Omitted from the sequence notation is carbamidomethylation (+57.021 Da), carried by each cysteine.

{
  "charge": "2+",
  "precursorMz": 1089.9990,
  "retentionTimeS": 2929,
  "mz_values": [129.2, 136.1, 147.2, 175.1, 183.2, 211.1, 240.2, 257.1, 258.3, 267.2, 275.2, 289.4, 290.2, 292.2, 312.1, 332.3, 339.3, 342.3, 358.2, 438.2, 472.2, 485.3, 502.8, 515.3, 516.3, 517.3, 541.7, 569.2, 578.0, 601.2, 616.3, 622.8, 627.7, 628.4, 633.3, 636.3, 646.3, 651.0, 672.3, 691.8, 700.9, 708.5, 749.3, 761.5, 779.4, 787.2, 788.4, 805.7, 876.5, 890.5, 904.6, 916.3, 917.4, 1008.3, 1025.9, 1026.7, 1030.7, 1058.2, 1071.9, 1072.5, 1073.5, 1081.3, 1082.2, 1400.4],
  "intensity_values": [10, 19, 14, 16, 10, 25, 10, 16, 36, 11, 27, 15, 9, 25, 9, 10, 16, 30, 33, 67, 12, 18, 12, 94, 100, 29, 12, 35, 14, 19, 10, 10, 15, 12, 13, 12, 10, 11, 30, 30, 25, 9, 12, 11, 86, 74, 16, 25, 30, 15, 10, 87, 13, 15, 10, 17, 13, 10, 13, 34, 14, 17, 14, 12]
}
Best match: (+26)-HGHNEADEPSATQPLMYQK (possible)
Assignments: 147.2: y1, 275.2: y2, 438.2: y3, 569.2: y4, 779.4: y6, 358.2: b3, 472.2: b4, 601.2: b5, 672.3: b6, 787.2: b7, 916.3: b8, 1400.4: b13, 700.9: b13^2+, 749.3: b14^2+, 257.1: y2-H2O, 890.5: y7-NH3, 1081.3: precursor-H2O^2+, 788.4: b7 iso1, 917.4: b8 iso1

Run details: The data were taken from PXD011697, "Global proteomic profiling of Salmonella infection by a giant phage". Species of origin: Salmonella phage SPN3US. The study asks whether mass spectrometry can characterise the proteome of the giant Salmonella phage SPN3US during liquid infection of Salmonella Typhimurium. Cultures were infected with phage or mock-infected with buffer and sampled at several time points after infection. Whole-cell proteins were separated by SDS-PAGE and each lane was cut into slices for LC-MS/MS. The protease here was trypsin. Instrument = Orbitrap Fusion Lumos. Fragment masses are of low resolution, good to about 0.5 m/z.